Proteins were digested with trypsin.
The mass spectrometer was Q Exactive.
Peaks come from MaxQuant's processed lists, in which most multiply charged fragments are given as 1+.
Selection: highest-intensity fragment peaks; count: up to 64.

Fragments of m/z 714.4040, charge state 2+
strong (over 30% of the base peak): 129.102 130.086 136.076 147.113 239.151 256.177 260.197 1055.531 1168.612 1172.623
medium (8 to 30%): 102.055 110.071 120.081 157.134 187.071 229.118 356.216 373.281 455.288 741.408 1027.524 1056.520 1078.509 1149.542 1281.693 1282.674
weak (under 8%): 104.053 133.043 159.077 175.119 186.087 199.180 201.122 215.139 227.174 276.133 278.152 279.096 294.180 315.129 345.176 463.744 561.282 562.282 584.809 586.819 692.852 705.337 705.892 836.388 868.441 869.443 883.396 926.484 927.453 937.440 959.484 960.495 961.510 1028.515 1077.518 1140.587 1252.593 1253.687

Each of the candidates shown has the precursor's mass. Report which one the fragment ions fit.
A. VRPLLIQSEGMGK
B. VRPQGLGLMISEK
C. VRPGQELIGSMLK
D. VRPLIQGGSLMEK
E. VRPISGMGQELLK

E (VRPISGMGQELLK). Matching b and y ions: 5 for A, 5 for B, 8 for C, 5 for D and 13 for E.

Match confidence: 99%
Annotated peaks:
102.055 → E immonium
104.053 → M immonium
129.102 → y1-H2O
130.086 → y1-NH3
147.113 → y1
186.087 → internal GQ
199.180 → internal LL-CO
201.122 → internal IS
227.174 → internal LL
239.151 → b2-NH3
256.177 → b2
260.197 → y2
315.129 → internal GQE
356.216 → internal ELL
373.281 → y3
463.744 → b9^2+
584.809 → b11^2+
586.819 → y11^2+
705.892 → p-NH3^2+
741.408 → b7
926.484 → b9
1055.531 → b10
1168.612 → b11
1172.623 → y11
1281.693 → b12